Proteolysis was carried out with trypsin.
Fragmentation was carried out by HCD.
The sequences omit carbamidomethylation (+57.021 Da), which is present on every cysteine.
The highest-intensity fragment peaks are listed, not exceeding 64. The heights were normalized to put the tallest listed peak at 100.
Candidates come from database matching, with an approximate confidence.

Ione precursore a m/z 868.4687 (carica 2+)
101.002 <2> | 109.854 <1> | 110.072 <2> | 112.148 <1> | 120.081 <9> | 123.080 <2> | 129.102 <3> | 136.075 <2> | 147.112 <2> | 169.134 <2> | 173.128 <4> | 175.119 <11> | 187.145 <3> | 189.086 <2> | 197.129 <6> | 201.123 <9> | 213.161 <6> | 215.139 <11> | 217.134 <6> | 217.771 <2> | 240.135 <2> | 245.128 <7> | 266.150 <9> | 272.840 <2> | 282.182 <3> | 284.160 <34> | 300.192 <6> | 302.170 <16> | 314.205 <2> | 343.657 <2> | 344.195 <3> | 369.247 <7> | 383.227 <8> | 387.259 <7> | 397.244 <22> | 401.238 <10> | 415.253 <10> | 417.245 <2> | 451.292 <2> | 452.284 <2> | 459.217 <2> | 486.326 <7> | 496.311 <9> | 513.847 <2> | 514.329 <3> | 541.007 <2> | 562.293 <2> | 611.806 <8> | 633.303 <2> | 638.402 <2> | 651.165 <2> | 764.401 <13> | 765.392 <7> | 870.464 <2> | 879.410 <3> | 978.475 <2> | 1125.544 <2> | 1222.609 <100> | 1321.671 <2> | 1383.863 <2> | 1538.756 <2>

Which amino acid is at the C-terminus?
R (arginine).

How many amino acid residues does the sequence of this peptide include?
A total of 15 residues.

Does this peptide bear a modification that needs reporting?
Yep: deamidation on Q12.

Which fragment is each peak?
ion	m/z
imm. F	120.081
SL-CO internal	173.128
y1	175.119
a2	187.145
TS internal	189.086
b2-H2O	197.129
SL internal	201.123
LV internal	213.161
b2	215.139
PF-CO internal	217.134
PF internal	245.128
SLV-H2O internal	282.182
b3-H2O	284.160
SLV internal	300.192
b3	302.170
VPF internal	344.195
a4	387.259
b4-H2O	397.244
TSLV internal	401.238
b4	415.253
y3	417.245
a5	486.326
b5-H2O	496.311
b5	514.329
y10²⁺	611.806
y6	764.401
y7	879.410
y8	978.475
y9	1125.544
y10	1222.609
y11	1321.671

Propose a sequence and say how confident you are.
LTSLVPFVDAFQ[Deamidated]LER
Estimated probability: 0.99